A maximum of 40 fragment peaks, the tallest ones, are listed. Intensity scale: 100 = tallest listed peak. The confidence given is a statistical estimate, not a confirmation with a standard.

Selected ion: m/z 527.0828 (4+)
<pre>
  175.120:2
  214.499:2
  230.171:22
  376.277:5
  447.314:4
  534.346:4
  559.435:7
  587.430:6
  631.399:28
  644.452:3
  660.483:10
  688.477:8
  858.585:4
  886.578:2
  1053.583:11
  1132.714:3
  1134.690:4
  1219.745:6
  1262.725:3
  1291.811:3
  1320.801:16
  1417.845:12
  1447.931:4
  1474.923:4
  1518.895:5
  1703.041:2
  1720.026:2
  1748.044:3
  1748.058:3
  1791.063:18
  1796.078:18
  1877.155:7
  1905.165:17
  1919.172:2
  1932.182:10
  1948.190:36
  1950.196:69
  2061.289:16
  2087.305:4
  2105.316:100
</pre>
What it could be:
* (+229.16)-K(+229.16)TPTSSGK(+229.16)PSAK(+229.16) (prob. 0.99)
Modified residues: a TMT 6/10/11-plex tag on the N-terminus, a TMT 6/10/11-plex tag on K1, a TMT 6/10/11-plex tag on K8 and a TMT 6/10/11-plex tag on K12; Chemical formula: C82[13C]16H169N19[15N]4O26; Mass error: -0.3 ppm; Bonds covered: 9 of 11; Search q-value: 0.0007; Protein match: DNA topoisomerase 2-beta (TOP2B, Q02880); Residues: 1316-1327; Order taken from the database: S6-K8
Peaks accounted for:
cleaved tag: 230.171
y1: 376.277
y2: 447.314
y3: 534.346
a1: 559.435
b1: 587.430
y4: 631.399
a2: 660.483
b2: 688.477
a4: 858.585
b4: 886.578
y7: 1132.714
y8: 1219.745
y9: 1320.801
y10: 1417.845
b8: 1474.923
y11: 1518.895
precursor: 2105.316

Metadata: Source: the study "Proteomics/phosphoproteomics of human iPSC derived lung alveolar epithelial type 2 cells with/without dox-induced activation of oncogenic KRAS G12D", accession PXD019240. The sample analysed here came from Homo sapiens. Recorded for this sample: strain: iPSC line with NKX2-1 GFP and SFTPC tdTomato reporters; material: iPSC-derived alveolar epithelial type 2 cells; genotype: doxycycline-inducible KRAS G12D in AAVS1; extract: whole proteome; tmt mix: doxycycline vs vehicle. The peptides result from digestion with trypsin. What were the spectra measured on? Q Exactive HF-X. Multiply charged fragments may be listed at their singly charged m/z, since the data were charge-deconvoluted.